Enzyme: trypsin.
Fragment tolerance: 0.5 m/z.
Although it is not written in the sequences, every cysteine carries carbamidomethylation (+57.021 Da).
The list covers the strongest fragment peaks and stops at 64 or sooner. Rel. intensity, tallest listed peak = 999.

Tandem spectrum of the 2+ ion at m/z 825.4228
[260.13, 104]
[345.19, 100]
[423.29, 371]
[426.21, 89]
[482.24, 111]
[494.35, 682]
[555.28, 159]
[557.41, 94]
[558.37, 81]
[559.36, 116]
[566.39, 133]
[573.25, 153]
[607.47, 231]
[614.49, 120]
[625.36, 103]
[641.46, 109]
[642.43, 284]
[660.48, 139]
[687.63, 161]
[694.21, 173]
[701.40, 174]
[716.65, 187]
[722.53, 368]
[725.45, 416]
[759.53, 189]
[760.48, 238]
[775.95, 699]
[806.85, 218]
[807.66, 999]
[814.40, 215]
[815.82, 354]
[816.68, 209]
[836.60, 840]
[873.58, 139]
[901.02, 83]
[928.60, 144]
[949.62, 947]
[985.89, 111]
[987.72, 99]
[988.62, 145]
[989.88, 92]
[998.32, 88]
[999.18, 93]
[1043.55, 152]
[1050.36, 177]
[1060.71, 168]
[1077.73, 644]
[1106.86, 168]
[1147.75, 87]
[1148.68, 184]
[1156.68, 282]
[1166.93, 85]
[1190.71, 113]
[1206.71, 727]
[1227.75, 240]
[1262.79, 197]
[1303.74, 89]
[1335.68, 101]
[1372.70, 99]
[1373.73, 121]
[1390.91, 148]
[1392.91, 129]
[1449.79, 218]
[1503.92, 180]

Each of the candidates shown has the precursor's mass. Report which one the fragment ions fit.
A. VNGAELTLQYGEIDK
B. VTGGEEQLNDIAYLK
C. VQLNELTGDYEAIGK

Selected: B, VTGGEEQLNDIAYLK. Matched b and y ions stand at 3 for A, 23 for B and 4 for C.

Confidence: 0.99
Fragment assignments: y2 260.13, y3 423.29, b5-18 426.21, y4 494.35, b6-18 555.28, b6 573.25, y5 607.47, b7 701.40, y6 722.53, y13(2+) 725.45, y14(2+) 775.95, b8 814.40, y7 836.60, b9 928.60, y8 949.62, b10 1043.55, y9 1077.73, b11 1156.68, y10 1206.71, b12 1227.75, y11 1335.68, b13-18 1372.70, b13-17 1373.73, y12 1392.91, y13 1449.79, b14 1503.92